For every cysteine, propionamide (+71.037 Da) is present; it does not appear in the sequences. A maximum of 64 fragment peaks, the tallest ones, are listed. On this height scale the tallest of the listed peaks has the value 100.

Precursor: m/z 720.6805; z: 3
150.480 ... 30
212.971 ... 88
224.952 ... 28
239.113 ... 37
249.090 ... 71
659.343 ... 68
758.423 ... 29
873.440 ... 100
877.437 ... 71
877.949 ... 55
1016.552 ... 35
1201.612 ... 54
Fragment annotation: 249.090 -> b2, 659.343 -> y5, 873.440 -> y7, 877.437 -> y15++
First choice: M(ox)TASPPKDSDQLDVIQENR (confidence 0.90)
Mods: oxidation on M1
Formula: C88H146N26O35S
Theoretical neutral mass: 2159.0165 Da
Precursor error: +1.5 ppm
Matched intensity: 46%
Cleavages seen: 4 of 18
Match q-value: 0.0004
Taxon: Bos taurus
Measured neutral mass: 2159.020 Da
Residues whose order the peaks leave open: M1-T2, A3-S4, P5-L12, D13-V14, I15-R19

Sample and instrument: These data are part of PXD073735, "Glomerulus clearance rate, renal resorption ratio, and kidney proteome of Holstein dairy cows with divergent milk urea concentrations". The sample was sourced from Bos taurus. The study asks why Holstein dairy cows with high milk urea concentrations have lower renal clearance of urea, uric acid and creatinine. It compares renal clearance and the kidney cortex and medulla proteome of 9 high-milk-urea cows with 9 low-milk-urea cows kept on the same diet. Conditions of this sample: strain: German Holstein; material: kidney cortex and medulla; medium: total mixed ration, 15% crude protein. Peptides were generated by digestion with trypsin. For these measurements the instrument was Q Exactive HF.